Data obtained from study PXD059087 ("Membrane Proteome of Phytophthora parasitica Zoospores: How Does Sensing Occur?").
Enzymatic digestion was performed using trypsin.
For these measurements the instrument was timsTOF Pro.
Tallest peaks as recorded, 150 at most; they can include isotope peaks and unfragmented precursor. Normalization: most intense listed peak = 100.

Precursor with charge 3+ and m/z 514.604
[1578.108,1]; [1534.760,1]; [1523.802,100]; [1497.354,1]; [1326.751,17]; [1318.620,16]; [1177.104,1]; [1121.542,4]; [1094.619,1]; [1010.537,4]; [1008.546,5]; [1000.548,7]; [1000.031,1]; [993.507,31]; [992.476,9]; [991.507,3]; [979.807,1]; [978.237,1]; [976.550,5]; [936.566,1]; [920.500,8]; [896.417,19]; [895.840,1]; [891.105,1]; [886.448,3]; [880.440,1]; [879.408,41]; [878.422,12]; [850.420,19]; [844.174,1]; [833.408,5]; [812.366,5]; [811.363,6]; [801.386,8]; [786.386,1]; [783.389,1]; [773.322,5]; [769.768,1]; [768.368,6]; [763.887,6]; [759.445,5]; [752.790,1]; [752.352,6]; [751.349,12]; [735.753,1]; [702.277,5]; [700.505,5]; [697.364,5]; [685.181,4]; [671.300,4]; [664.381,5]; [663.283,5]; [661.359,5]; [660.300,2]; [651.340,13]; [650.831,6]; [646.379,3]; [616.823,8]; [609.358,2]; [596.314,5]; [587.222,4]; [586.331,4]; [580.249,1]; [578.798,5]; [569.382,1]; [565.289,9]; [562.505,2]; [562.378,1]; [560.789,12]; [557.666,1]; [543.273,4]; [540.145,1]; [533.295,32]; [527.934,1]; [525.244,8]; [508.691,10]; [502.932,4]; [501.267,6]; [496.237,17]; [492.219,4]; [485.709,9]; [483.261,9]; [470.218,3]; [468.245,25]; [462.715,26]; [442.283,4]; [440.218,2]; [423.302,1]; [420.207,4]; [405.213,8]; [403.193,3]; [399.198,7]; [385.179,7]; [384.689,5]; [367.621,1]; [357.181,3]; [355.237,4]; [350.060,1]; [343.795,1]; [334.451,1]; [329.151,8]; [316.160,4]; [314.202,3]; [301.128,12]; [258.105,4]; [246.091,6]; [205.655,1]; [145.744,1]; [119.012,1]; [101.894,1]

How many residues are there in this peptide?
Peptide length = 13 residues.

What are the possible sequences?
QLYHPEQIISGKE (0.99)

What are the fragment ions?
355.237  int(QII)
384.689  b6²⁺
405.213  b3
420.207  y4
468.245  int(PEQI)
492.219  int(HPEQ)
525.244  b4-NH3
533.295  y5
560.789  y10-NH3²⁺
596.314  b10-H2O²⁺
646.379  y6
650.831  y11²⁺
751.349  b6-NH3
752.352  b6-NH3 13C
768.368  b6
878.422  b7-H2O
879.408  b7-NH3
886.448  y8-NH3
896.417  b7
991.507  b8-H2O
992.476  b8-NH3
1000.548  y9

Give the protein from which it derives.
Tubulin alpha chain (AM587_10009788, A0A0W8CX02), residues 85 to 97; the same sequence is also encoded elsewhere (other genes: 25).

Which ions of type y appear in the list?
y4, y5, y6, y9 and y11.

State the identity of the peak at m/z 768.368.
The ion b6 accounts for m/z 768.368: the first 6 residues (QLYHPE), charge 1+.